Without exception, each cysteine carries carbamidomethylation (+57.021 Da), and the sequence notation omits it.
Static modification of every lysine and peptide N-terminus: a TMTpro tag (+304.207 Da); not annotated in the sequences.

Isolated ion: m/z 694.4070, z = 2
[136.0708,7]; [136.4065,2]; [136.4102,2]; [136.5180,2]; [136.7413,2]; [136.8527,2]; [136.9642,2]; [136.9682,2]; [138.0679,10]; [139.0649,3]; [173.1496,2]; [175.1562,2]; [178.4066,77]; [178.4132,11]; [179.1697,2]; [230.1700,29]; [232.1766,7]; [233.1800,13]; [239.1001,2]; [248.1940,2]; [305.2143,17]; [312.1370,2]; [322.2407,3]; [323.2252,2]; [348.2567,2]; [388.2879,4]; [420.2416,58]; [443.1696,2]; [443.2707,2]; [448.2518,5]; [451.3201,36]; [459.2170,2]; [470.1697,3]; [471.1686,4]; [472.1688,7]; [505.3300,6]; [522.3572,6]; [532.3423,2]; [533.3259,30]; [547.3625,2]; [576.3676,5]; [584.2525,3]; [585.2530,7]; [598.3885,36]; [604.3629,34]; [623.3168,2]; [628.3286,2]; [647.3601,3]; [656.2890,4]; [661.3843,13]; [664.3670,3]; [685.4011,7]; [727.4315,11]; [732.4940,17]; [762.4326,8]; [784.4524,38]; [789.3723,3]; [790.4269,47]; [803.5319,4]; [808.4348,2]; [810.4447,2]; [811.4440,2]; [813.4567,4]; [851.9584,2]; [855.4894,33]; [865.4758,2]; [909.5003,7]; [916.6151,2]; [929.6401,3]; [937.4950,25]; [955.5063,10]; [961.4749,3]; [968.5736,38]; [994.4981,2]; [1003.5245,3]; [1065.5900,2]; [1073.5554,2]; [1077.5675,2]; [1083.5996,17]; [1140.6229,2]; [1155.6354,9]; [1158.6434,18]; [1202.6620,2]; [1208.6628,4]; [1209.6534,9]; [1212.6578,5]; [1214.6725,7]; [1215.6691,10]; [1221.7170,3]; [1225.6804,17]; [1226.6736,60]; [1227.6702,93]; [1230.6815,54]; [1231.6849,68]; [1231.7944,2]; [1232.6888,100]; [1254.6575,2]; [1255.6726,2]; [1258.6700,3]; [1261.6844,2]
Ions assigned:
- 451.3201: y1
- 598.3885: y2
- 727.4315: y3
- 784.4524: y4
- 855.4894: y5
- 968.5736: y6
- 420.2416: b1
- 533.3259: b2
- 604.3629: b3
- 661.3843: b4
- 790.4269: b5
- 937.4950: b6
- 505.3300: a2
- 576.3676: a3
- 762.4326: a5
- 909.5003: a6
- 685.4011: parent-H2O++
- 305.2143: intact tag
Suggested sequence: DIAGEFK, secure
PTMs: only the fixed ones; Elemental formula: C51[13C]14H104N10[15N]4O18; Calculated mass: 1386.8004 Da; Precursor error: -0.7 ppm; Intensity explained: 36%; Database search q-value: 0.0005; Protein match: Atlastin-3 (ATL3, Q6DD88); Residues: 284-290; Neutral mass: 1386.799 Da; Residues whose order the peaks leave open: none

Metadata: Taxon: Homo sapiens. Conditions of this sample: strain: HCT116; material: cell lysate; extract: soluble fraction after 48-58 °C heat gradient; multiplexed treatments: water control, O-acetyl-ADP-ribose, ADP-ribose, nicotinamide, NAD, AMP (1 mM each). Digestion enzyme: trypsin. Instrument: Orbitrap Fusion Lumos (fragmentation by HCD).